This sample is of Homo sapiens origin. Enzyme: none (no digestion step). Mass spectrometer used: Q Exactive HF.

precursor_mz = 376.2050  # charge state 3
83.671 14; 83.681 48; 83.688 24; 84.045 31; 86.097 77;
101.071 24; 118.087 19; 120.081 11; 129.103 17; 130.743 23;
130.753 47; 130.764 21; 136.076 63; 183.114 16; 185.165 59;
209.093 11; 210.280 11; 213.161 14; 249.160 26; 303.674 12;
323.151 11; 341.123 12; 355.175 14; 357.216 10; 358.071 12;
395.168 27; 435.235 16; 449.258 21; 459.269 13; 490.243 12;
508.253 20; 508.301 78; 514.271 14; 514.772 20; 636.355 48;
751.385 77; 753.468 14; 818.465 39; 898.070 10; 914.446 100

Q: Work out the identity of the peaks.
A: 118.087 -> y1+ +V; 508.301 -> y4+ +PRH; 636.355 -> y5+ +Q; 751.385 -> y6+ +D; 914.446 -> y7+ +Y; 514.271 -> y8++ +L; 213.161 -> b2+ +VL; 185.165 -> a2+; 84.045 -> Q-NH3 immonium; 86.097 -> L/I immonium; 101.071 -> Q immonium; 136.076 -> Y immonium

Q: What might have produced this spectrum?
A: VLYDQPRHV (confidence 0.99)

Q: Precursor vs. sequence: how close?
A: Against the calculated m/z of 376.2050, the error is +0.1 ppm.

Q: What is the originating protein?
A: Mediator of RNA polymerase II transcription subunit 12 (MED12, Q93074), residues 724 to 732.

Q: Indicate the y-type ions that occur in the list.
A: y1, y4, y5, y6, y7 and y8.